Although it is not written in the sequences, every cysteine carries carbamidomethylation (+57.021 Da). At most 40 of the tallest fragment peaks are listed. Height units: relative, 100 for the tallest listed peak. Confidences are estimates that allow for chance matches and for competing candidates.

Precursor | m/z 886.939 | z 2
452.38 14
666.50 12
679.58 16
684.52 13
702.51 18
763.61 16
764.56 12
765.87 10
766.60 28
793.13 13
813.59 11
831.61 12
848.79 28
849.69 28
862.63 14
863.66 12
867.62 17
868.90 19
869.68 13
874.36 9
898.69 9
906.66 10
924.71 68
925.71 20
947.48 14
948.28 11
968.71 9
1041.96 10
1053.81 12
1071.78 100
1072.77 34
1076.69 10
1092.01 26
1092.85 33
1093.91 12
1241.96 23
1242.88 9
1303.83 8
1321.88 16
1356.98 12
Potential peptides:
1. STVEDGIFGTSGGIGFTK, probability 99%
Modifications: none
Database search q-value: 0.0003
Observed mass: 1771.863 Da
Order not shown by the fragments: S1-T2, V3-E4, G6-I7, G12-I14, G15-K18
Matched peaks:
452.38 14 y4
666.50 12 unassigned
679.58 16 y7
684.52 13 b7-H2O
702.51 18 b7
763.61 16 unassigned
764.56 12 unassigned
765.87 10 unassigned
766.60 28 y8
793.13 13 y16 2+
813.59 11 unassigned
831.61 12 b8-H2O
848.79 28 unassigned
849.69 28 b8 or y9-H2O
862.63 14 unassigned
863.66 12 unassigned
867.62 17 y9
868.90 19 unassigned
869.68 13 unassigned
874.36 9 unassigned
898.69 9 unassigned
906.66 10 b9
924.71 68 y10
925.71 20 y10 13C
947.48 14 unassigned
948.28 11 unassigned
968.71 9 unassigned
1041.96 10 unassigned
1053.81 12 unassigned
1071.78 100 y11
1072.77 34 y11 13C
1076.69 10 b11-H2O
1092.01 26 unassigned
1092.85 33 unassigned
1093.91 12 unassigned
1241.96 23 y13
1242.88 9 y13 13C
1303.83 8 b14-H2O
1321.88 16 b14
1356.98 12 y14

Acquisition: The sample was taken from Selaginella moellendorffii. Sample conditions: run type: fraction series; material: green tissue; extract: native protein extract, size exclusion chromatography; fraction: SEC fraction 30. The proteins had been digested by trypsin. The peptides were measured on Orbitrap Fusion Lumos. The fragment scans are low resolution (about ±0.5 m/z).